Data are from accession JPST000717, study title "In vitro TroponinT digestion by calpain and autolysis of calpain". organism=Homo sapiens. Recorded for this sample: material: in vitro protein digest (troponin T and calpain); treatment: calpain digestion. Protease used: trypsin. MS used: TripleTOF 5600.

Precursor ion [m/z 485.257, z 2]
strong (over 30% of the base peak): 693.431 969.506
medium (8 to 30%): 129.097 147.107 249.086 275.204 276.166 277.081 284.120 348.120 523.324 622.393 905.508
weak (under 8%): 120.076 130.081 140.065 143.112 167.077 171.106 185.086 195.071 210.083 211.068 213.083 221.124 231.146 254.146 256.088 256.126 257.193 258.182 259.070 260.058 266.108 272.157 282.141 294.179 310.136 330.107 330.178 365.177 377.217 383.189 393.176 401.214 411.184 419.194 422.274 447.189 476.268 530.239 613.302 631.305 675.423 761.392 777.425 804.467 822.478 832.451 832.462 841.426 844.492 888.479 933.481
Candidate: IM[+15.9949]GETFKK
Est. probability: 90%
PTMs: oxidation on M2
Theoretical neutral mass: 968.5001 Da
Explained intensity: 30%
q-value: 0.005
Order taken from the database: I1-E4
Ion assignments:
258.182	y2-NH3
275.204	y2
419.194	a4
422.274	y3
447.189	b4
523.324	y4
631.305	b6-CH4SO
969.506	prec